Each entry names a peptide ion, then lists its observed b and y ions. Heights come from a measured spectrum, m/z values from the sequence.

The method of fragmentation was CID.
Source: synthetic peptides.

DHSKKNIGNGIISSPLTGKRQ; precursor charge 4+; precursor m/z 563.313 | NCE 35
```
• 253.093 / 90 [b2]
• 295.174 / 30 [y5(2+)]
• 303.178 / 10 [y2]
• 340.125 / 10 [b3]
• 388.876 / 20 [b11(3+)]
• 400.243 / 140 [y7(2+)]
• 412.225 / 40 [b7(2+)]
• 426.570 / 20 [b12(3+)]
• 431.272 / 50 [y3]
• 440.735 / 50 [b8(2+)]
• 443.759 / 50 [y8(2+)]
• 455.581 / 20 [b13(3+)]
• 468.220 / 20 [b4]
• 484.592 / 30 [b14(3+)]
• 487.275 / 100 [y9(2+)]
• 488.294 / 150 [y4]
• 497.757 / 100 [b9(2+)]
• 514.298 / 40 [y15(3+)]
• 526.268 / 50 [b10(2+)]
• 543.817 / 420 [y10(2+)]
• 552.313 / 70 [y16(3+)]
• 554.637 / 999 [b16(3+)]
• 582.810 / 120 [b11(2+)]
• 589.342 / 220 [y5]
• 595.011 / 50 [y17(3+)]
• 600.359 / 70 [y11(2+)]
• 628.870 / 270 [y12(2+)]
• 637.709 / 100 [y18(3+)]
• 639.352 / 30 [b12(2+)]
• 650.025 / 10 [b19(3+)]
• 666.720 / 250 [y19(3+)]
• 682.868 / 30 [b13(2+)]
• 685.891 / 60 [y13(2+)]
• 702.059 / 40 [b20(3+)]
• 702.426 / 80 [y6]
• 710.358 / 10 [b6]
• 712.406 / 20 [y20(3+)]
• 714.402 / 150 [y14(2+)]
• 726.384 / 190 [b14(2+)]
• 770.944 / 160 [y15(2+)]
• 799.478 / 80 [y7]
• 823.442 / 20 [b7]
• 827.965 / 30 [y16(2+)]
• 831.452 / 40 [b16(2+)]
• 886.510 / 10 [y8]
• 892.013 / 20 [y17(2+)]
• 973.543 / 20 [y9]
```

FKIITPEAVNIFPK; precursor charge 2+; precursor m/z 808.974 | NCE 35
```
• 244.166 / 30 [y2]
• 276.171 / 110 [b2]
• 389.255 / 170 [b3]
• 391.234 / 50 [y3]
• 502.339 / 190 [b4]
• 504.318 / 20 [y4]
• 557.319 / 10 [b10(2+)]
• 558.308 / 20 [y10(2+)]
• 603.386 / 360 [b5]
• 618.361 / 60 [y5]
• 671.392 / 10 [y12(2+)]
• 700.439 / 20 [b6]
• 717.429 / 30 [y6]
• 735.921 / 50 [b13(2+)]
• 788.466 / 100 [y7]
• 829.482 / 20 [b7]
• 900.519 / 30 [b8]
• 917.509 / 20 [y8]
• 999.587 / 40 [b9]
• 1014.562 / 999 [y9]
• 1113.630 / 10 [b10]
• 1115.609 / 539 [y10]
• 1226.714 / 60 [b11]
• 1228.694 / 370 [y11]
• 1341.778 / 290 [y12]
• 1373.783 / 120 [b12]
```

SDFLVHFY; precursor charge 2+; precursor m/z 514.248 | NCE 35
```
• 182.081 / 120 [y1]
• 203.066 / 290 [b2]
• 329.150 / 280 [y2]
• 339.684 / 10 [y5(2+)]
• 350.135 / 460 [b3]
• 413.218 / 370 [y6(2+)]
• 423.711 / 90 [b7(2+)]
• 463.219 / 460 [b4]
• 466.208 / 839 [y3]
• 470.732 / 30 [y7(2+)]
• 562.287 / 450 [b5]
• 565.277 / 999 [y4]
• 678.361 / 519 [y5]
• 699.346 / 280 [b6]
• 825.429 / 829 [y6]
• 846.414 / 160 [b7]
• 940.456 / 20 [y7]
```

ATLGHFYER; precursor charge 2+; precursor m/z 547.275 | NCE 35
```
• 173.092 / 30 [b2]
• 175.119 / 80 [y1]
• 240.632 / 30 [b5(2+)]
• 304.162 / 50 [y2]
• 343.198 / 40 [b4]
• 376.180 / 330 [y5(2+)]
• 404.690 / 330 [y6(2+)]
• 461.233 / 999 [y7(2+)]
• 467.225 / 260 [y3]
• 480.257 / 220 [b5]
• 511.756 / 330 [y8(2+)]
• 614.293 / 649 [y4]
• 627.325 / 110 [b6]
• 751.352 / 350 [y5]
• 790.388 / 50 [b7]
• 808.374 / 679 [y6]
• 919.431 / 180 [b8]
• 921.458 / 220 [y7]
```

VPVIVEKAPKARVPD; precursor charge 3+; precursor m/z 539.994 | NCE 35
```
• 197.128 / 86 [b2]
• 296.197 / 29 [b3]
• 391.730 / 114 [y7(2+)]
• 409.281 / 57 [b4]
• 427.248 / 200 [y8(2+)]
• 467.292 / 29 [b9(2+)]
• 486.267 / 29 [y4]
• 491.296 / 200 [y9(2+)]
• 508.349 / 86 [b5]
• 531.340 / 171 [b10(2+)]
• 555.817 / 86 [y10(2+)]
• 557.304 / 57 [y5]
• 605.351 / 285 [y11(2+)]
• 637.392 / 86 [b6]
• 661.893 / 514 [y12(2+)]
• 694.443 / 29 [b13(2+)]
• 711.427 / 999 [y13(2+)]
• 759.954 / 428 [y14(2+)]
• 765.487 / 57 [b7]
• 782.452 / 57 [y7]
• 853.489 / 29 [y8]
```

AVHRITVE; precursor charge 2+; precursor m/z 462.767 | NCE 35
```
• 148.060 / 60 [y1]
• 171.113 / 20 [b2]
• 247.129 / 100 [y2]
• 308.172 / 50 [b3]
• 339.706 / 150 [b6(2+)]
• 348.177 / 20 [y3]
• 377.714 / 999 [y6(2+)]
• 389.240 / 320 [b7(2+)]
• 427.248 / 60 [y7(2+)]
• 577.357 / 70 [b5]
• 617.362 / 120 [y5]
• 678.405 / 160 [b6]
• 754.421 / 150 [y6]
• 777.473 / 100 [b7]
```

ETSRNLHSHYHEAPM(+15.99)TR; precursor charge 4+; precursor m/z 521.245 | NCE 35
```
• 175.119 / 32 [y1]
• 260.631 / 467 [y4(2+)]
• 276.167 / 64 [y2]
• 296.150 / 48 [y5(2+)]
• 351.182 / 64 [b6(2+)]
• 354.841 / 32 [b9(3+)]
• 360.671 / 32 [y6(2+)]
• 415.521 / 48 [y10(3+)]
• 419.712 / 145 [b7(2+)]
• 423.202 / 64 [y3]
• 429.200 / 145 [y7(2+)]
• 454.881 / 290 [b11(3+)]
• 461.207 / 48 [y11(3+)]
• 463.228 / 48 [b8(2+)]
• 497.896 / 999 [b12(3+)]
• 510.732 / 161 [y8(2+)]
• 520.255 / 32 [y4]
• 531.757 / 32 [b9(2+)]
• 553.926 / 16 [b14(3+)]
• 579.261 / 64 [y9(2+)]
• 588.274 / 16 [b5]
• 588.950 / 32 [y14(3+)]
• 591.292 / 370 [y5]
• 602.937 / 48 [b15(3+)]
• 613.289 / 64 [b10(2+)]
• 617.960 / 177 [y15(3+)]
• 622.777 / 467 [y10(2+)]
• 651.643 / 81 [y16(3+)]
• 681.819 / 129 [b11(2+)]
• 691.307 / 161 [y11(2+)]
• 701.358 / 64 [b6]
• 720.334 / 193 [y6]
• 746.340 / 113 [b12(2+)]
• 747.849 / 32 [y12(2+)]
• 781.858 / 210 [b13(2+)]
• 838.417 / 32 [b7]
• 857.393 / 32 [y7]
```

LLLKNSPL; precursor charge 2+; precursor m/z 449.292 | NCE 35
```
• 227.175 / 360 [b2]
• 229.155 / 110 [y2]
• 336.208 / 30 [y6(2+)]
• 340.259 / 40 [b3]
• 383.745 / 100 [b7(2+)]
• 392.750 / 50 [y7(2+)]
• 430.230 / 10 [y4]
• 468.354 / 10 [b4]
• 558.325 / 130 [y5]
• 582.397 / 10 [b5]
• 669.429 / 100 [b6]
• 671.409 / 999 [y6]
• 784.493 / 30 [y7]
```

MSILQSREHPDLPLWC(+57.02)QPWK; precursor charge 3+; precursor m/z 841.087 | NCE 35
```
• 332.164 / 30 [b3]
• 333.192 / 30 [y2]
• 430.245 / 120 [y3]
• 473.245 / 20 [b8(2+)]
• 541.774 / 290 [b9(2+)]
• 558.303 / 170 [y4]
• 614.321 / 80 [y9(2+)]
• 647.814 / 999 [b11(2+)]
• 660.339 / 20 [b6]
• 671.834 / 10 [y10(2+)]
• 704.356 / 500 [b12(2+)]
• 718.334 / 190 [y5]
• 720.361 / 400 [y11(2+)]
• 752.882 / 70 [b13(2+)]
• 788.890 / 50 [y12(2+)]
• 809.424 / 200 [b14(2+)]
• 816.440 / 50 [b7]
• 902.464 / 80 [b15(2+)]
• 904.413 / 180 [y6]
• 931.462 / 20 [y14(2+)]
• 945.482 / 100 [b8]
• 974.978 / 140 [y15(2+)]
• 982.479 / 50 [b16(2+)]
• 1017.497 / 90 [y7]
• 1039.007 / 70 [y16(2+)]
• 1046.509 / 370 [b17(2+)]
• 1082.541 / 619 [b9]
• 1095.549 / 250 [y17(2+)]
• 1114.550 / 829 [y8]
• 1152.091 / 20 [y18(2+)]
• 1179.594 / 10 [b10]
• 1188.075 / 40 [b19(2+)]
• 1195.607 / 60 [y19(2+)]
• 1227.634 / 200 [y9]
• 1294.621 / 40 [b11]
• 1342.661 / 30 [y10]
• 1407.705 / 90 [b12]
• 1439.714 / 240 [y11]
```

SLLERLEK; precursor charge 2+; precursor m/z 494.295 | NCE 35
```
• 147.113 / 79 [y1]
• 201.123 / 292 [b2]
• 276.155 / 56 [y2]
• 314.207 / 67 [b3]
• 389.239 / 79 [y3]
• 394.237 / 898 [y6(2+)]
• 421.243 / 22 [b7(2+)]
• 443.250 / 79 [b4]
• 450.779 / 281 [y7(2+)]
• 545.341 / 303 [y4]
• 599.351 / 112 [b5]
• 674.383 / 471 [y5]
• 712.435 / 180 [b6]
• 787.467 / 999 [y6]
• 841.478 / 741 [b7]
```